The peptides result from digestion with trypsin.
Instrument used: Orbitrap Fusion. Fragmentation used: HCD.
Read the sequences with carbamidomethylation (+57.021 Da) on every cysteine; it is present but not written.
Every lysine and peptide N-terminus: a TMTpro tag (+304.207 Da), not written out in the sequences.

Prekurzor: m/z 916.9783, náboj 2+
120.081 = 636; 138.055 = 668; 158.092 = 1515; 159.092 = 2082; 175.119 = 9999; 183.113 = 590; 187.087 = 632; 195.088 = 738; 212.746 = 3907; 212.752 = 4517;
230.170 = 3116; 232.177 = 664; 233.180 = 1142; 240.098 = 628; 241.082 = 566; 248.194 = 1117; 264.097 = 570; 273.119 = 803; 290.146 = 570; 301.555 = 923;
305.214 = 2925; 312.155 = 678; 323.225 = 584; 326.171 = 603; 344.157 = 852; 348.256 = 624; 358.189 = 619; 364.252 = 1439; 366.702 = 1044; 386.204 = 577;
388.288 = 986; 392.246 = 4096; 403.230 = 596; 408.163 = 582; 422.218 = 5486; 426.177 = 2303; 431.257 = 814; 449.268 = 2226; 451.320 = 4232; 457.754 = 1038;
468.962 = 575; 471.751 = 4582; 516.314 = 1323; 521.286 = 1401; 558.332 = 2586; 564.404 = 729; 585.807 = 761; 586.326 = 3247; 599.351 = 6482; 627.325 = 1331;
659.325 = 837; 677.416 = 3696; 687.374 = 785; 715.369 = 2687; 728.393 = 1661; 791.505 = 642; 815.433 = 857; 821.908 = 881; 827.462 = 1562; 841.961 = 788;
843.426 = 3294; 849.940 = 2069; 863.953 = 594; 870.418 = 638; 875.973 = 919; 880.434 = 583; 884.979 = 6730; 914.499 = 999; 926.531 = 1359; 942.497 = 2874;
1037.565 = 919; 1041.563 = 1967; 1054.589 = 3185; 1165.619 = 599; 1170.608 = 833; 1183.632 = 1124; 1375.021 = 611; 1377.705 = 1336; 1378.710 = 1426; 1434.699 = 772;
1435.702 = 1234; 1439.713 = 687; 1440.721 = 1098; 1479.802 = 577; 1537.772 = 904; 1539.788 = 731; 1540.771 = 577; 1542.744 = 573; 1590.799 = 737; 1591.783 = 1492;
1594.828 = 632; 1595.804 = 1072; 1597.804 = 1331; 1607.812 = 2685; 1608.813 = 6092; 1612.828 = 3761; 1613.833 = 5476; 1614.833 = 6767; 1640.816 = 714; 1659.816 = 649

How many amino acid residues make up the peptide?
The peptide is 13 residues long.

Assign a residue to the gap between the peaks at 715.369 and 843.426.
Delta = 128.057; match: glutamine (Q) (residue mass 128.059).

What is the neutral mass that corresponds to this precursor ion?
Mass (neutral) 1831.942 Da, computed as (m/z − 1.00728) × 2.

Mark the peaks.
y1: 175.119
y2: 290.146
y3: 403.230
y4: 516.314
b1: 392.246
b2: 449.268
b3: 586.326
b4: 715.369
b5: 843.426
b6: 942.497
b6^2+: 471.751
b7: 1041.563
b7^2+: 521.286
b8: 1170.608
b8^2+: 585.807
b9^2+: 659.325
y1-NH3: 158.092
y2-NH3: 273.119
y3-NH3: 386.204
y5-CH4SO: 599.351
y6-CH4SO: 728.393
y7-CH4SO: 827.462
y8-CH4SO: 926.531
y9-CH4SO: 1054.589
y10-CH4SO: 1183.632
y12-CH4SO: 1377.705
b2-H2O: 431.257
b12-H2O: 1640.816
a1: 364.252
a3: 558.332
a4: 687.374
a5: 815.433
a6: 914.499
p-CH4SO^2+: 884.979
tag ion: 305.214
y12-CH4SO isotope: 1378.710

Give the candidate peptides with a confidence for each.
SGHEQVVEM(+15.99)LLDR
Chance of being right: 0.99

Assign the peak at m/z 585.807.
Ion: b8^2+. m/z: 585.807. Corresponds to the first 8 residues (SGHEQVVE), charge 2+.